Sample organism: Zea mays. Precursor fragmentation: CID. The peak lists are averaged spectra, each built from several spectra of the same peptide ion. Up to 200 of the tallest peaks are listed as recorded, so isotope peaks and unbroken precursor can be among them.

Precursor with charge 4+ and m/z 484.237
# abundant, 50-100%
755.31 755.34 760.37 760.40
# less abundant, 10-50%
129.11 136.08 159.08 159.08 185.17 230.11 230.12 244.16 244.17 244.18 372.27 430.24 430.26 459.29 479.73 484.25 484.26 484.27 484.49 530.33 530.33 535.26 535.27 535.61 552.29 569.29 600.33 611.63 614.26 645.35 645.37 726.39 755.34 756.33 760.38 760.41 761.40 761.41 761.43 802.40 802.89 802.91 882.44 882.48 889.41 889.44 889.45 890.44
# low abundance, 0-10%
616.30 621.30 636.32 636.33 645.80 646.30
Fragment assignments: y2 +PK = 244.16, y4 +SK = 459.29, y5 +A = 530.33, y6 +D = 645.35, y7 +D = 760.38, y8 +E = 889.44, y14^2 = 802.40, y14^3 = 535.26, y17^3 +GAT = 611.63, b2 +TG = 159.08, b3 +A = 230.11, b9 = 882.44, prec-H2O^4 = 479.73, internal PRPSN = 552.29, imm. Y = 136.08, y14^2 13C = 802.89, y14^2 13C = 802.91, y8 13C = 890.44
Suggested sequence: TGATPRPSNYEDDASKPK - 99%
Monoisotopic mass: 1932.9177 Da | Explained intensity: 34% | Cleavages seen: 11 of 17 | Order not fixed by the main ion series: P5-N9, S15-K16, P17-K18